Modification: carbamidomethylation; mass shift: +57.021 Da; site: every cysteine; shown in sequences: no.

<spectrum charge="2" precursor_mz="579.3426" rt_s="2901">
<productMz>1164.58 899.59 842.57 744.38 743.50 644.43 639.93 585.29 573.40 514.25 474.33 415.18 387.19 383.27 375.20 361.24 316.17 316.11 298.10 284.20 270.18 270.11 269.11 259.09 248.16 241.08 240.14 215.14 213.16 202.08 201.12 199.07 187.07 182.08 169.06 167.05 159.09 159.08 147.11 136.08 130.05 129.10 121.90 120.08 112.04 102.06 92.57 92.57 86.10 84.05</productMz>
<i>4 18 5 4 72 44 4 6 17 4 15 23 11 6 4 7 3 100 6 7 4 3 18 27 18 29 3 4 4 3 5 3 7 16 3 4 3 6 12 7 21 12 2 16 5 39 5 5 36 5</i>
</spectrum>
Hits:
#1 [Acetyl]-SEGVVAVLLTK | firm
PTMs: acetylation on the N-terminus | Molecular formula: C52H92N12O17 | Calculated mass: 1156.6703 Da | Share of listed intensity explained: 83% | Bond coverage: 10 of 10 | Precursor neutral mass: 1156.671 Da | Stretches of unproven order: none
Peaks accounted for:
m/z 147.11: y1 +K
m/z 248.16: y2 +T
m/z 361.24: y3 +L
m/z 474.33: y4 +L
m/z 573.40: y5 +V
m/z 644.43: y6 +A
m/z 743.50: y7 +V
m/z 842.57: y8 +V
m/z 899.59: y9 +G
m/z 130.05: b1 +[Acetyl]-S
m/z 259.09: b2 +E
m/z 316.11: b3 +G
m/z 415.18: b4 +V
m/z 514.25: b5 +V
m/z 585.29: b6 +A
m/z 129.10: y1-H2O
m/z 241.08: b2-H2O
m/z 298.10: b3-H2O
m/z 102.06: a1
m/z 387.19: a4
m/z 159.08: int(EG-CO)
m/z 169.06: int(EG-H2O)
m/z 187.07: int(EG)
m/z 213.16: int(VL)
m/z 215.14: int(LT)
m/z 270.18: int(VVA)
m/z 284.20: int(AVL)
m/z 383.27: int(VAVL)
m/z 84.05: Imm-E-H2O
m/z 86.10: Imm-L/I

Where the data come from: The biological source of the sample is Homo sapiens. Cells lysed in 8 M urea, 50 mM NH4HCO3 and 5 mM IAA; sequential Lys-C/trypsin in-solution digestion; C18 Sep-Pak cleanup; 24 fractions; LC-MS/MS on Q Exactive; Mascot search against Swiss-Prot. Sample details: run type: fraction series; strain: Hep3B; material: cells; health: hepatocellular carcinoma; method: Q Exactive, data-dependent LC-MS/MS; fraction: fraction 10. Fragmentation: HCD.